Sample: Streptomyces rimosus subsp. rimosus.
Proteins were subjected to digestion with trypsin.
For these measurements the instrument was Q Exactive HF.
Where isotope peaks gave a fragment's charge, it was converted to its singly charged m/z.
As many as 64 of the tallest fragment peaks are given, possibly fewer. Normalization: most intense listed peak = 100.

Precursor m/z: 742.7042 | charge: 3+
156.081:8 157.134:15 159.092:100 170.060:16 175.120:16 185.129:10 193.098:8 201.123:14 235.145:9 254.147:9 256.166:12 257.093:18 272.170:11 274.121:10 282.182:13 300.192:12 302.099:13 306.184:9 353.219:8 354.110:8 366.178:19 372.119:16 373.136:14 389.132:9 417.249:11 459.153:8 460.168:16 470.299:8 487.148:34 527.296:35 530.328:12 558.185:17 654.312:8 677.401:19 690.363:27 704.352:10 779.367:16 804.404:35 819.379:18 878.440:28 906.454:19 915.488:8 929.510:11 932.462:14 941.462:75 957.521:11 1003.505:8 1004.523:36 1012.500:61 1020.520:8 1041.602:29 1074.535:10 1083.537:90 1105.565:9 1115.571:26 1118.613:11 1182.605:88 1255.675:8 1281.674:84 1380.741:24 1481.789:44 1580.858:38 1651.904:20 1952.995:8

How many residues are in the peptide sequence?
It contains 21 residues.

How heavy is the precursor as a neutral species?
2225.091 Da = 3 × (m/z − 1.00728).

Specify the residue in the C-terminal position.
Arginine, written R.

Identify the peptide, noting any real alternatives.
WSDDAAVTVVVAAHNYPGTPR
Confidence: 0.99

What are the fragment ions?
159.092 (imm W) | 175.120 (y1) | 201.123 (int VT) | 272.170 (y2) | 274.121 (b2) | 282.182 (int VTV-H2O) | 300.192 (int VTV) | 302.099 (int DDA) | 373.136 (int DDAA) | 389.132 (int SDDA) | 527.296 (y5) | 690.363 (y6) | 804.404 (y7) | 941.462 (y8) | 1012.500 (y9) | 1020.520 (y20 2+) | 1083.537 (y10) | 1182.605 (y11) | 1281.674 (y12) | 1380.741 (y13) | 1481.789 (y14) | 1580.858 (y15) | 1651.904 (y16) | 1952.995 (y19)

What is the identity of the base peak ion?
The m/z 159.092 peak is imm W, meaning the immonium ion of tryptophan.